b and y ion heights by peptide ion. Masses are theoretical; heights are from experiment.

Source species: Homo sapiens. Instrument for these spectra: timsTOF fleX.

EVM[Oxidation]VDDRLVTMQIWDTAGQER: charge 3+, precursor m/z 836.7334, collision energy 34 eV
432.220|56.8 y3
489.242|51.1 y4
560.279|80.7 y5
587.792|62.5 b10^2
661.326|53.4 y6
667.812|68.2 y11^2
717.342|34.1 b12^2
718.335|65.9 y12^2
773.884|46.6 b13^2
776.353|100.0 y7
959.976|60.2 y16^2
962.433|81.8 y8
974.961|46.6 b16^2
1067.023|48.9 y18^2
1073.530|45.5 b9
1075.517|13.6 y9
1203.575|46.6 y10
1334.616|10.2 y11

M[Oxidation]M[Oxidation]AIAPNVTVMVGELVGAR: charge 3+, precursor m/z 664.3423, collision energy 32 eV
402.246|67.6 y4
466.255|82.4 y9^2
479.199|70.3 b4
550.236|29.7 b5
644.373|67.6 y6
701.394|100.0 y7
761.332|14.9 b7
800.462|74.3 y8
860.400|12.2 b8
931.503|86.5 y9
961.448|62.2 b9
1030.571|71.6 y10
1131.619|87.8 y11
1589.774|12.2 b15

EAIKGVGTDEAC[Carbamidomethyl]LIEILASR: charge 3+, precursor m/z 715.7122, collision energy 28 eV
262.151|38.3 y2
333.188|67.5 y3
436.230|42.5 b9^2
446.272|78.3 y4
500.751|62.5 b10^2
536.269|47.5 b11^2
537.802|64.2 y9^2
559.356|47.5 y5
573.321|67.5 y10^2
598.356|8.3 b6
616.285|62.5 b12^2
672.827|70.8 b13^2
688.399|75.0 y6
729.369|47.5 b14^2
745.880|7.5 y13^2
793.890|55.0 b15^2
801.483|60.8 y7
850.432|50.8 b16^2
871.452|40.0 b9
906.974|65.8 b17^2
914.567|100.0 y8
1000.495|52.5 b10
1071.532|41.7 b11
1074.598|35.8 y9
1145.635|35.8 y10
1231.562|42.5 b12
1344.646|26.7 b13
1389.704|35.8 y12

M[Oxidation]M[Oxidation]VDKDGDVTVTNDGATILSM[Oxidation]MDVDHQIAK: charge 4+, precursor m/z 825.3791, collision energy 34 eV
462.676|60.6 b8^2
509.173|37.2 b4
562.734|8.8 b10^2
596.352|32.8 y5
612.268|60.6 b11^2
662.792|70.8 b12^2
702.336|28.5 y12^2
752.295|32.8 b6
777.327|51.8 b14^2
809.402|24.1 y14^2
873.432|59.1 y16^2
924.344|37.2 b8
930.945|33.6 y17^2
987.967|100.0 y18^2
1023.412|47.4 b9
1038.490|30.7 y19^2
1056.514|19.7 y9
1124.460|15.3 b10
1294.565|16.1 b24^2

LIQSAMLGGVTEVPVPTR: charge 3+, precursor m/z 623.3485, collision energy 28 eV
757.406|58.4 y15^2
757.428|58.4 b7
814.449|100.0 b8
821.435|35.1 y16^2
877.977|58.4 y17^2
1355.735|11.7 y13